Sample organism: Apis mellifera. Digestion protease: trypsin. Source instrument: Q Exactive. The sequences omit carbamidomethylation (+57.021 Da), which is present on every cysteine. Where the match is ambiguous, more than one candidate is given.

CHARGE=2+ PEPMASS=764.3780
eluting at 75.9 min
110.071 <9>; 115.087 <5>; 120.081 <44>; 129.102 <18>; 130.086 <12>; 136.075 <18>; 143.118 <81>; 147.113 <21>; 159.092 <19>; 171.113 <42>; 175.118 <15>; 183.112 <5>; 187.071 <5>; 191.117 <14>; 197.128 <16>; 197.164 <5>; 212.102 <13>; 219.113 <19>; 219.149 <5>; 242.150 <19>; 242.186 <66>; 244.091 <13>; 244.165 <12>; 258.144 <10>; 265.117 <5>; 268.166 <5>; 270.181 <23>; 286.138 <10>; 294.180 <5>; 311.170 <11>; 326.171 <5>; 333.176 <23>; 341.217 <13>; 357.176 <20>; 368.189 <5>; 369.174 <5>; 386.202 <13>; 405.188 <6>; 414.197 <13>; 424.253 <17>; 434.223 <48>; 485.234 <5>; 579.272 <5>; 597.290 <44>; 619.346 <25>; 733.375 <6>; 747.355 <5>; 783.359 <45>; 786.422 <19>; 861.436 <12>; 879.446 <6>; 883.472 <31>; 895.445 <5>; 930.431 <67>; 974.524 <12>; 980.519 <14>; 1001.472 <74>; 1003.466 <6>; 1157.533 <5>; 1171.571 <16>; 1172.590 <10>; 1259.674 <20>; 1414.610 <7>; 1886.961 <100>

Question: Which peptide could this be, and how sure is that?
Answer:
* IGADGLAFWYTGEK [secure, 99%]

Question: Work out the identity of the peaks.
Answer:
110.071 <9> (unassigned); 115.087 <5> (unassigned); 120.081 <44> (imm. F); 129.102 <18> (y1-H2O+); 130.086 <12> (y1-NH3+); 136.075 <18> (imm. Y); 143.118 <81> (a2+); 147.113 <21> (y1+); 159.092 <19> (imm. W); 171.113 <42> (b2+); 175.118 <15> (unassigned); 183.112 <5> (unassigned); 187.071 <5> (int(AD)); 191.117 <14> (int(AF-CO)); 197.128 <16> (unassigned); 197.164 <5> (unassigned); 212.102 <13> (unassigned); 219.113 <19> (int(AF)); 219.149 <5> (unassigned); 242.150 <19> (b3+); 242.186 <66> (unassigned); 244.091 <13> (int(GAD)); 244.165 <12> (unassigned); 258.144 <10> (y2-H2O+); 265.117 <5> (int(YT)); 268.166 <5> (unassigned); 270.181 <23> (unassigned); 286.138 <10> (int(DGL)); 294.180 <5> (unassigned); 311.170 <11> (unassigned); 326.171 <5> (unassigned); 333.176 <23> (y3+); 341.217 <13> (unassigned); 357.176 <20> (b4+); 368.189 <5> (unassigned); 369.174 <5> (unassigned); 386.202 <13> (a5+); 405.188 <6> (int(AFW)); 414.197 <13> (b5+); 424.253 <17> (unassigned); 434.223 <48> (y4+); 485.234 <5> (unassigned); 579.272 <5> (y5-H2O+); 597.290 <44> (y5+); 619.346 <25> (unassigned); 733.375 <6> (unassigned); 747.355 <5> (unassigned); 783.359 <45> (y6+); 786.422 <19> (unassigned); 861.436 <12> (unassigned); 879.446 <6> (unassigned); 883.472 <31> (unassigned); 895.445 <5> (unassigned); 930.431 <67> (y7+); 974.524 <12> (unassigned); 980.519 <14> (unassigned); 1001.472 <74> (y8+); 1003.466 <6> (unassigned); 1157.533 <5> (unassigned); 1171.571 <16> (y10+); 1172.590 <10> (unassigned); 1259.674 <20> (unassigned); 1414.610 <7> (unassigned); 1886.961 <100> (unassigned)

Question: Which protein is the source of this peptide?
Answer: Protein ERGIC-53 (550798, A0A7M7LRS3), residues 104 to 117.

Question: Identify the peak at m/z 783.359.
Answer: The signal at m/z 783.359 is annotated y6+: the last 6 residues (WYTGEK), charge 1+.

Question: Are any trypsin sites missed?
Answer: Zero.

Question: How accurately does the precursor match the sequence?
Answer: Using the theoretical m/z of 764.3775, one obtains an error of +0.6 ppm.